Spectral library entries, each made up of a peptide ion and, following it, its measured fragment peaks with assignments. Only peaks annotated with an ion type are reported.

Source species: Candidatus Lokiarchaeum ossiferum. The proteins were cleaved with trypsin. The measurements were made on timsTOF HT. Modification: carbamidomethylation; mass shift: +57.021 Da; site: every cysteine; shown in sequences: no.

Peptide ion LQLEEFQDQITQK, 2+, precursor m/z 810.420
#1 pic 376.217 / 33.71 y3
#2 pic 613.326 / 33.16 b5
#3 pic 617.351 / 36.40 y5
#4 pic 732.380 / 42.05 y6
#5 pic 760.384 / 44.48 b6
#6 pic 860.444 / 50.68 y7
#7 pic 888.450 / 36.11 b7
#8 pic 1007.516 / 100.00 y8
#9 pic 1131.519 / 37.74 b9
#10 pic 1265.612 / 53.37 y10
#11 pic 1378.679 / 38.55 y11
ID confidence: 0.99